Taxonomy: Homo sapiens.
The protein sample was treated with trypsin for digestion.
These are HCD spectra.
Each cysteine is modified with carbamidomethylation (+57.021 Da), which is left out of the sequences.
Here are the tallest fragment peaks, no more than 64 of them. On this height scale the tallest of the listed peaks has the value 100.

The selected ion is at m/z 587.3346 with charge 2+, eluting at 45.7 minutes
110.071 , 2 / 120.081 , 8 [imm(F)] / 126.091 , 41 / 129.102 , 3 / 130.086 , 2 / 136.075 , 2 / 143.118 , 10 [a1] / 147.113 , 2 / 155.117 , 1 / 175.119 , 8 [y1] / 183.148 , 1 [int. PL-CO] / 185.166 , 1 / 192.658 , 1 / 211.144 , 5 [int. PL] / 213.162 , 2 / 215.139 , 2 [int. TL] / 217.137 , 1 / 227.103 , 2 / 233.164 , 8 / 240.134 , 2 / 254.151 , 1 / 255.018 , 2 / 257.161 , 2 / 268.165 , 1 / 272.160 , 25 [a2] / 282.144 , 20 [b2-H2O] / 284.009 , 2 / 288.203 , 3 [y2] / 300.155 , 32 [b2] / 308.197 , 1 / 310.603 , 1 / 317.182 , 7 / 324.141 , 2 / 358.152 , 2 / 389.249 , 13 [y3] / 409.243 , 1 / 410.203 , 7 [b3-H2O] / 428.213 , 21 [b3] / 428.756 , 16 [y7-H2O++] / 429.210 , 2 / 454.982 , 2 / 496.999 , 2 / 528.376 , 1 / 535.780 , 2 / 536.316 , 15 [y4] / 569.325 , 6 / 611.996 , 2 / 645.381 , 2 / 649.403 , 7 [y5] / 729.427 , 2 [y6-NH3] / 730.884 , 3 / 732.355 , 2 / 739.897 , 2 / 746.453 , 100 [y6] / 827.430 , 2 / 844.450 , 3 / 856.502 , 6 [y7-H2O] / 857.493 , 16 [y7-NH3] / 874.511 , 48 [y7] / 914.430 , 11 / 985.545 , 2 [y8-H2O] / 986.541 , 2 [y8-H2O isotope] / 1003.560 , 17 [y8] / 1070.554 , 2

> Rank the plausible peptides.
[+42.0106]-KEQPLFTLR (confidence 0.95)